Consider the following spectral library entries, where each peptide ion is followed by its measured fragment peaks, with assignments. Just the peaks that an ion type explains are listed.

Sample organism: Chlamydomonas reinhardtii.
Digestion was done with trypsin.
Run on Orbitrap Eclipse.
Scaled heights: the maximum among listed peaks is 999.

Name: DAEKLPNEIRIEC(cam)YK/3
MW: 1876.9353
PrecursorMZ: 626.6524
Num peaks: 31
159.076 181 a2
187.071 155 b2
310.176 42 y2
316.114 78 b3
371.230 49 internal EKL
444.209 43 b4
470.206 31 y3
491.263 265 y7²⁺
521.618 38 y12³⁺
529.298 31 a5
539.283 67 b5-H2O
555.784 23 y8²⁺
557.293 164 b5
564.631 51 y13³⁺
588.310 187 y14³⁺
610.331 23 internal PNEIR
612.807 33 y9²⁺
620.648 69 precursor-H2O³⁺
620.982 153 precursor-NH3³⁺
661.332 999 y10²⁺
704.875 23 b12²⁺
708.869 37 y11-H2O²⁺
717.874 500 y11²⁺
781.922 212 y12²⁺
784.888 30 b13²⁺
846.445 101 y13²⁺
866.422 53 b14²⁺
897.431 47 b8
981.516 22 y7
1224.605 32 y9
1321.657 59 y10
Confidence: very strong

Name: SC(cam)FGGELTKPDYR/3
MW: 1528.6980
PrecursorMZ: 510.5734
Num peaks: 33
175.119 17 y1
187.071 10 internal GE
205.097 15 internal FG
220.075 100 a2
230.150 33 internal TK
244.093 37 internal GGE
248.070 357 b2
262.119 22 internal FGG
275.635 14 y4²⁺
321.156 11 y2-NH3
338.182 562 y2
339.682 12 y5²⁺
341.182 12 internal KPD
357.177 21 internal GGEL
391.162 40 internal FGGE
395.139 23 b3
446.748 31 y7²⁺
481.563 74 y12³⁺
504.245 15 internal KPDY
504.570 18 precursor-H2O³⁺
539.780 60 y9²⁺
550.262 205 y4
559.286 14 y10-H2O²⁺
568.291 379 y10²⁺
596.769 16 b11²⁺
632.820 21 y11-H2O²⁺
641.825 999 y11²⁺
678.357 73 y5
721.840 33 y12²⁺
779.404 146 y6
892.488 60 y7
1078.553 13 y9
1135.574 19 y10
Confidence: very strong